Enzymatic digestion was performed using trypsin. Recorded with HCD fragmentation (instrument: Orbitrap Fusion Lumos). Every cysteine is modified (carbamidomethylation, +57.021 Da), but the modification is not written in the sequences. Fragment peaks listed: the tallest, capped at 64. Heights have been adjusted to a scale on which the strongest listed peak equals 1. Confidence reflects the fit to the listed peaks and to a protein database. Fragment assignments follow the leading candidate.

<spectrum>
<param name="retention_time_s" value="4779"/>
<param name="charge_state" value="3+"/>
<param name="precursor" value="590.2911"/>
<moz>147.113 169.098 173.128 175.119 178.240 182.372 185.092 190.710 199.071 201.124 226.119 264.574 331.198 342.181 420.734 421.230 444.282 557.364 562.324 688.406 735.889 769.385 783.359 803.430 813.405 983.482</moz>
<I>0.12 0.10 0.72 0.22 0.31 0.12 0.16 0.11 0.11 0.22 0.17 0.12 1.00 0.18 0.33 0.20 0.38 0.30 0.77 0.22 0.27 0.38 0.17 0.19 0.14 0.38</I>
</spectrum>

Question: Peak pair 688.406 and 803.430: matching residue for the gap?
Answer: The spacing of 115.024 matches aspartate (D), whose residue mass is 115.027.

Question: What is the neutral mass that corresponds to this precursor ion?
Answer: 1767.851 Da, where the mass equals 3 times (m/z − 1.00728).

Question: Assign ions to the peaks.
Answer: 147.113 = y1 +K | 331.198 = y3 +PS | 444.282 = y4 +L | 557.364 = y5 +L | 688.406 = y6 +M | 803.430 = y7 +D | 201.124 = b2 +SL | 735.889 = y13-H3PO4++ | 769.385 = b7-H3PO4 | 983.482 = b9-H3PO4 | 173.128 = a2 | 185.092 = internal PS

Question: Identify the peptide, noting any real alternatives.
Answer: {"SLDRLDS(ph)VDMLLPSK": "95%"}

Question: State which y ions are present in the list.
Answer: y1, y3, y4, y5, y6 and y7.